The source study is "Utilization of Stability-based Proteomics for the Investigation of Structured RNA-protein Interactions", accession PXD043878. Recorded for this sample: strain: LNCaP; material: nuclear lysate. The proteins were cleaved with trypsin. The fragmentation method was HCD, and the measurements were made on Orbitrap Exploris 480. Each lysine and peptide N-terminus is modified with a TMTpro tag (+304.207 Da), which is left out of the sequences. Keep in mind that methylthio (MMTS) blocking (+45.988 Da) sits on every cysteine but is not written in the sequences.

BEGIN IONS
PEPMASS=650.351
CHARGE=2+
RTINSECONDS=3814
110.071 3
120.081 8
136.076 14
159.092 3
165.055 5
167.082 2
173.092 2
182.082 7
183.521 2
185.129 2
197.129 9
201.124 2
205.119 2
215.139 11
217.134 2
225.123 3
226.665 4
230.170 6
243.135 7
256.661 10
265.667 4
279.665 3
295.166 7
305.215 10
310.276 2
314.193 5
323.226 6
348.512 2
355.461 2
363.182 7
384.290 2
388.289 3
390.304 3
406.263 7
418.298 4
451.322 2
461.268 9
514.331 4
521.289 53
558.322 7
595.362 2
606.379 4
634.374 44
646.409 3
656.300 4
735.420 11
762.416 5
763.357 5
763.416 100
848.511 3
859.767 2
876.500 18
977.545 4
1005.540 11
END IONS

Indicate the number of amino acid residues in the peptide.
8 residues in total.

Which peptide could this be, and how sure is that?
TDIELEIY
How sure: 99%

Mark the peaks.
136.076  imm(Y)
182.082  y1+
215.139  internal IE-CO
225.123  internal IE-H2O
243.135  internal IE
295.166  y2+
305.215  cleaved tag
406.263  b1+
521.289  b2+
606.379  a3+
634.374  b3+
735.420  a4+
763.416  b4+
848.511  a5+
876.500  b5+
977.545  a6+
1005.540  b6+